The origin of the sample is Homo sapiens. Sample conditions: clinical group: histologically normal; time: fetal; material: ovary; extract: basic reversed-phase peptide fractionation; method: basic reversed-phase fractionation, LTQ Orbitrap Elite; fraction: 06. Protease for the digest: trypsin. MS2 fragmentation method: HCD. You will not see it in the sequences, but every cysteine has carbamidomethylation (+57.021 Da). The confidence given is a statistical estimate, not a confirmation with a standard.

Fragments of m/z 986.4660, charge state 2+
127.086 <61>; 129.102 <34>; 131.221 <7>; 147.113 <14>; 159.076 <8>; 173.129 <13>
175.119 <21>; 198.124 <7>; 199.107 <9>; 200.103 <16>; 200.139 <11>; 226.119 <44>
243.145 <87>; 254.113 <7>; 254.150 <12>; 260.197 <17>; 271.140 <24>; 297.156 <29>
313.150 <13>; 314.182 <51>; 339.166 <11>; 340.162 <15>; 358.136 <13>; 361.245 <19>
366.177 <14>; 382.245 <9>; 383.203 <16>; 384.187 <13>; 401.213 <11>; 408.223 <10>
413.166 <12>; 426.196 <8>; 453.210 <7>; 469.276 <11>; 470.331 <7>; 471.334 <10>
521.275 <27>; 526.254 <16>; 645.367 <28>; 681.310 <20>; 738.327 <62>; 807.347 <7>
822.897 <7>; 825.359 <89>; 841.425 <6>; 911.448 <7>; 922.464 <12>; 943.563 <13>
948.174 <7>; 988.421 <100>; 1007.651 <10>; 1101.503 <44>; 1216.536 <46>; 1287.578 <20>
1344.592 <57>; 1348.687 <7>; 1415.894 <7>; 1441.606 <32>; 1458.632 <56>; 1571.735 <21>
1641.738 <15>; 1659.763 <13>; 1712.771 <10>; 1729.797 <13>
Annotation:
y8+ 988.42
y7+ 825.36
b2+ 243.15
y6+ 738.33
y12+ 1344.59
y13+ 1458.63
b3+ 314.18
y10+ 1216.54
y9+ 1101.50
b2-NH3+ 226.12
y1-H2O+ 129.10
y13-NH3+ 1441.61
b3-NH3+ 297.16
y4+ 521.28
y11+ 1287.58
y5+ 681.31
y3+ 361.25
y2+ 260.20
b4-H2O+ 383.20
y15-NH3+ 1641.74
y1+ 147.11
int NGAD 358.14
y16+ 1729.80
b4-NH3+ 384.19
b4+ 401.21
int AS 159.08
y7-H2O+ 807.35
Sequences that fit:
- AK(carb)ASLNGADIYSGCCTLK [55%]
- (carb)-AKASLNGADIYSGCCTLK [45%]